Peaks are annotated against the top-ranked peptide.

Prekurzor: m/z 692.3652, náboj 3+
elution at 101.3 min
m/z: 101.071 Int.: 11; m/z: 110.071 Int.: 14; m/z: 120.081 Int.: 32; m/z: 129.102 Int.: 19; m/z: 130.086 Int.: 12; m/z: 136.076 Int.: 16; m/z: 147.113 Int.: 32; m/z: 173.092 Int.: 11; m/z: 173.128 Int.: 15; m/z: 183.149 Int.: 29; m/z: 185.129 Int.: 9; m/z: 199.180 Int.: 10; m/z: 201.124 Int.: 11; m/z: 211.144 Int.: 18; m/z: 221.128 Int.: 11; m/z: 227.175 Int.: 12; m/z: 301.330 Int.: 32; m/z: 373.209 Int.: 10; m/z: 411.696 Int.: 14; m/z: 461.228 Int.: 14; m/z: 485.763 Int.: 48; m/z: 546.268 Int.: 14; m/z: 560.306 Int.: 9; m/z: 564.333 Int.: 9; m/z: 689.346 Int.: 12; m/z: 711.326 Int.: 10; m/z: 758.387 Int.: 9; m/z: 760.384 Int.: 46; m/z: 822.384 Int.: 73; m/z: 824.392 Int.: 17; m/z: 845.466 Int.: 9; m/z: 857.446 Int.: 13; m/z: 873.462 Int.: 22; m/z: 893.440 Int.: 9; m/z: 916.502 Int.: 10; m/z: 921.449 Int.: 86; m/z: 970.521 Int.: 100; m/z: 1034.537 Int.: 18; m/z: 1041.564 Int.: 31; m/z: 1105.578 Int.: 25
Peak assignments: {"y1": 147.11, "y5": 560.31, "y6": 689.35, "y7": 760.38, "y8": 873.46, "y9": 970.52, "y9++": 485.76, "y10": 1041.56, "b4": 546.27, "b6": 822.38, "b6++": 411.70, "b7": 921.45, "b7++": 461.23, "b8": 1034.54, "b9": 1105.58, "b13++": 758.39, "y1-H2O": 129.10, "y1-NH3": 130.09, "b7-CH4SO": 857.45, "int PL-CO": 183.15, "int LA": 185.13, "int PL": 211.14, "immonium F": 120.08}
Candidates, best first:
  REM[Oxidation]IFEVLAPLAENDAIK (prob. 0.99)
Modified residues: oxidation on M3; Chemical formula: C92H151N23O29S; Explained intensity: 76%; Neutral mass: 2074.074 Da; Residues the ladder does not order: R1-I4, F5-E6, N14-I17

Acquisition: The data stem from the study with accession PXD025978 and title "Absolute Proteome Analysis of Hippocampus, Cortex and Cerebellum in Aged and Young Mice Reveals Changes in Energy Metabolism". Origin (species): Mus musculus. Brain regions lysed in SDS; MED FASP digestion with LysC then trypsin without cysteine alkylation; LC-MS/MS on Q Exactive HF; MaxQuant analysis with total protein approach quantification. Recorded for this sample: strain: C57BL/10J; extract: SDS lysate, MED FASP LysC and trypsin digest. Digestion enzyme: trypsin. Acquisition: HCD on Q Exactive HF.